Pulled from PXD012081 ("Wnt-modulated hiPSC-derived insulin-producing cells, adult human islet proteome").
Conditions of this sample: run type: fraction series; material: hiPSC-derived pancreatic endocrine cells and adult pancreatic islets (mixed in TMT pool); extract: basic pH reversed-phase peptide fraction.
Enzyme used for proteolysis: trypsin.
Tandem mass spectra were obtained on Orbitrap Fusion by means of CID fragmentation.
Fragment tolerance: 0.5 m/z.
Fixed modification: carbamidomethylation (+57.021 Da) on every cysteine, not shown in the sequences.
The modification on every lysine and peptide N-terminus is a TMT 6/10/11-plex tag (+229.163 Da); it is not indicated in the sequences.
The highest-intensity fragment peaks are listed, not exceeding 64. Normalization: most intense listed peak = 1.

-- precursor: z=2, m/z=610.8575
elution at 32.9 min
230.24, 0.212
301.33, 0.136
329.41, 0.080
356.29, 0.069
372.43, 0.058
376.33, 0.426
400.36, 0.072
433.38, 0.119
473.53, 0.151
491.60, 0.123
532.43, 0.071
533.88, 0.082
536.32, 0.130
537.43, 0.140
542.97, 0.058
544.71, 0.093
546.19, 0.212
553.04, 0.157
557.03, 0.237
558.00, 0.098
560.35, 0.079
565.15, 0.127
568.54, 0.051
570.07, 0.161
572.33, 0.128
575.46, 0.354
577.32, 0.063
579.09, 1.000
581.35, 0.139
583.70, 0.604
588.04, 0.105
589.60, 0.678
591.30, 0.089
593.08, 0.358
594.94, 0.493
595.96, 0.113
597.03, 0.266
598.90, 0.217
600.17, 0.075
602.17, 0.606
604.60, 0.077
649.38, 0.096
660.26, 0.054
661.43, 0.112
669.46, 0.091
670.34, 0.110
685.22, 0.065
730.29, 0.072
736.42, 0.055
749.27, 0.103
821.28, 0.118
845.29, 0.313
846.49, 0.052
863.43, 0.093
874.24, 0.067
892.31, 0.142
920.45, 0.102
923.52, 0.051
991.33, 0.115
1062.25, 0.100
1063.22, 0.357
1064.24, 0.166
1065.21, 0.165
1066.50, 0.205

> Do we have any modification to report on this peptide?
Nope.

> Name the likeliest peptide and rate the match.
AVCGLDK
Confidence in the match: confident, 99%
Also possible: none found

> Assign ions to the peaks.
[(376.33, "y1 +K"), (604.60, "y3 +LD"), (661.43, "y4 +G"), (821.28, "y5 +C"), (920.45, "y6 +V"), (301.33, "b1 +A"), (400.36, "b2 +V"), (560.35, "b3 +C"), (730.29, "b5 +GL"), (845.29, "b6 +D"), (372.43, "a2"), (532.43, "a3"), (602.17, "prec-H2O 2+")]